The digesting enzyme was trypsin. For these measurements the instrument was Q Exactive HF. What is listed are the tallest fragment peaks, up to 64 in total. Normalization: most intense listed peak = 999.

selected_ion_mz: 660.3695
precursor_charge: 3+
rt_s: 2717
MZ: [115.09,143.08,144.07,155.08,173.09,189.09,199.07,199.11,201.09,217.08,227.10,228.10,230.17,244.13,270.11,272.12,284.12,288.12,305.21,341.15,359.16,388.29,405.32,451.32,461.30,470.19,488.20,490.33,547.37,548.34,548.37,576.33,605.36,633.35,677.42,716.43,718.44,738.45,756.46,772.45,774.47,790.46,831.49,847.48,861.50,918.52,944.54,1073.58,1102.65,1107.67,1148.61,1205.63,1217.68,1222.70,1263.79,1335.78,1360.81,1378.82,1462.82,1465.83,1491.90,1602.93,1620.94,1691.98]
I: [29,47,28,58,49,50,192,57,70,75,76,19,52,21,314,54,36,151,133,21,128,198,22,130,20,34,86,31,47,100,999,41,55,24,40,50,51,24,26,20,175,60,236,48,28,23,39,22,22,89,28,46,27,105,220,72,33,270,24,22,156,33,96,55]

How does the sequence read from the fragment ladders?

Precursor: m/z 660.3695; charge: 3+; neutral mass: 1978.087 Da.

From a start of water plus a proton (19.018), the y ions read from the C-terminal end:
y1 451.32: +432.30 = K(+304.21)
y2 548.37: +97.05 = P
y3 677.42: +129.05 = E
y4 774.47: +97.05 = P
y5 831.49: +57.02 = G
y6 1263.79: +432.30 = K(+304.21)
y7 1378.82: +115.03 = D
y8 1491.90: +113.08 = L/I
y9 1620.94: +129.04 = E
y10 1691.98: +71.04 = A
From the end of the y ladder to the whole peptide (MH+): 287.11 = perhaps T + W (order unknown)

From the N-terminus, the b series, with one proton (1.007) as its origin:
b2 217.08: +216.07 = perhaps D + T, or E + S (order unknown)
b3 288.12: +71.04 = A
b4 359.16: +71.04 = A
b5 488.20: +129.04 = E
b? 1148.61: +660.41 = a stretch of undetermined residues
b? 1205.63: +57.02 = G

Sequence with mass gaps: <216.07>AAELDK[TMTpro]GPEPK[TMTpro]. Each L may be isoleucine.

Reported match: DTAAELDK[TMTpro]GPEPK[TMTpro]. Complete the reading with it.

- DT: calculated 216.075, observed 216.07
Whole peptide: calculated 1978.087 Da, measured 1978.087.

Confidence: almost certain
Fragment ions:
548.37	y2+
270.11	b3-H2O+
1378.82	y7+
831.49	y5+
1263.79	y6+
199.07	b2-H2O+
774.47	y4+
1491.90	y8+
288.12	b3+
305.21	cleaved tag
451.32	y1+
359.16	b4+
548.34	int DK[TMTpro]
1620.94	y9+
488.20	b5+
227.10	int PE
217.08	b2+
201.09	int AE
790.46	int ELDK[TMTpro]
155.08	int GP
199.11	int PE-CO
605.36	int DK[TMTpro]G
1691.98	y10+
272.12	int AAE
718.44	int LDK[TMTpro]G
189.09	a2+
716.43	int K[TMTpro]GPE
173.09	int TA
143.08	int AA
1205.63	b9+
677.42	y3+
284.12	int GPE
470.19	b5-H2O+
1602.93	y9-H2O+
1360.81	y7-H2O+
490.33	int K[TMTpro]G
115.09	int AA-CO
1148.61	b8+
756.46	y4-H2O+
244.13	int TAA
341.15	b4-H2O+